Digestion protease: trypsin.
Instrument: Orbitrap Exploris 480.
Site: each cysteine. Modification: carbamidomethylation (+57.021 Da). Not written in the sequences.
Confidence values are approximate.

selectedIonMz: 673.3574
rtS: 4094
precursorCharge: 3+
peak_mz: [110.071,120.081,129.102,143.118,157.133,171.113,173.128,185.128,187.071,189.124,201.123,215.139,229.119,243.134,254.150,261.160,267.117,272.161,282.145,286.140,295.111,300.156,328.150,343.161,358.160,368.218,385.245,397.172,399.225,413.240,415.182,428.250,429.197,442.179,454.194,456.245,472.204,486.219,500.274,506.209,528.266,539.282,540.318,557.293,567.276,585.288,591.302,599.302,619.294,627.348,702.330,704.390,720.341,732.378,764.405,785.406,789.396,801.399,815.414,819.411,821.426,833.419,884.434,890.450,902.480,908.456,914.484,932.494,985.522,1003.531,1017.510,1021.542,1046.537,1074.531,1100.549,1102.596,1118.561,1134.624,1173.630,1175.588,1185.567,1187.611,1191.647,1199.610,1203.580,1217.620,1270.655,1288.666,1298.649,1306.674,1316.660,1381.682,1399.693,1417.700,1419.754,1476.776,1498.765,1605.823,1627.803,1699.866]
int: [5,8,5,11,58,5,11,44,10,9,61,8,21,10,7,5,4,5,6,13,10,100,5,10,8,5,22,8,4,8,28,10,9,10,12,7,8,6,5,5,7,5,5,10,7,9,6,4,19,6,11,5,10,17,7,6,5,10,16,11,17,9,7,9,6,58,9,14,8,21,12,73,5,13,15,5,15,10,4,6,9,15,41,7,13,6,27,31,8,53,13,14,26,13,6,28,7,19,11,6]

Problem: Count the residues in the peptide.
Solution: The peptide has 20 residues.

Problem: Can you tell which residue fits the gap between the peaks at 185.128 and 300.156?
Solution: For a gap of 115.028, the match is aspartate (D), with residue mass 115.027.

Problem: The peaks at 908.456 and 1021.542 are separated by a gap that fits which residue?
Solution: The residue matching the gap of 113.086 is leucine or isoleucine (L/I), residue mass 113.084.

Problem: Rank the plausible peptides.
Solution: LADIEGIDGIISGHSHLTVA, confident, 99%

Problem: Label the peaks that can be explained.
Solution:
  189.124 y2
  540.318 y5
  627.348 y6
  764.405 y7
  821.426 y8
  908.456 y9
  1021.542 y10
  1134.624 y11
  1191.647 y12
  1306.674 y13
  1419.754 y14
  1476.776 y15
  1605.823 y16
  185.128 b2
  300.156 b3
  413.240 b4
  599.302 b6
  884.434 b9
  171.113 y2-18
  385.245 y4-18
  890.450 y9-18
  1003.531 y10-18
  1173.630 y12-18
  1288.666 y13-18
  282.145 b3-18
  157.133 a2
  272.161 a3
  173.128 int. IS-28
  187.071 int. AD
  201.123 int. IS
  215.139 int. LT
  229.119 int. DI
  243.134 int. IE
  286.140 int. GID
  343.161 int. GIDG
  358.160 int. DIE
  399.225 int. IDGI
  415.182 int. DIEG
  429.197 int. ADIE
  110.071 H immonium